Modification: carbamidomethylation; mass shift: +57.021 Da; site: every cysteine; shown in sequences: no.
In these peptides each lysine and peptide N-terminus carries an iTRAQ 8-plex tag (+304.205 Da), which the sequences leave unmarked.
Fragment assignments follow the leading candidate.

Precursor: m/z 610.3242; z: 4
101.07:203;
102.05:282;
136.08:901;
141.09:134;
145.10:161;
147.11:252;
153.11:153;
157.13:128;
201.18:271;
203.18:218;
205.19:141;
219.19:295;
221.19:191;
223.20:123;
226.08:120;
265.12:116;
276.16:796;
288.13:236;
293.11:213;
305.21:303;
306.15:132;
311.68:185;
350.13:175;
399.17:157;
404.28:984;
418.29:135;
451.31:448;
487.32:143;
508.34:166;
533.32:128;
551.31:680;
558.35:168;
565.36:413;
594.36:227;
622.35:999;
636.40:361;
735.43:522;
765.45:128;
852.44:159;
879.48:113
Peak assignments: 451.31 y(1), 565.36 y(2), 636.40 y(3), 879.48 y(5), 404.28 b(1), 551.31 b(2), 622.35 b(3), 735.43 b(4), 487.32 b(2)-CH4SO, 558.35 b(3)-CH4SO, 594.36 a(3), 265.12 int. YE-CO, 288.13 int. GFT-H2O, 293.11 int. YE, 306.15 int. GFT, 350.13 int. YEG, 101.07 Imm-Q, 102.05 Imm-E, 136.08 Imm-Y, 305.21 tag ion
Plausible peptides:
  VM(ox)AIYEGFTVQNEANK 0.99
Modified residues: oxidation on M2; Elemental formula: C94[13C]14H172N26[15N]2O33S; Calculated monoisotopic mass: 2437.2773 Da; Precursor mass error: -3.9 ppm; Bonds covered: 8 of 15; Protein's organism: Capra hircus; Order not fixed by the main ion series: Y5-Q11, N12-E13

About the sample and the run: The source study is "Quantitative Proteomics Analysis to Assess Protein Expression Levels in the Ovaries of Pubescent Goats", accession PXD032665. The biological material was derived from Capra hircus. Sample details: strain: Anhui white goat; material: ovary; itraq mix: prepubertal and pubertal ovaries. Digestion protease: trypsin. Measured on Q Exactive HF.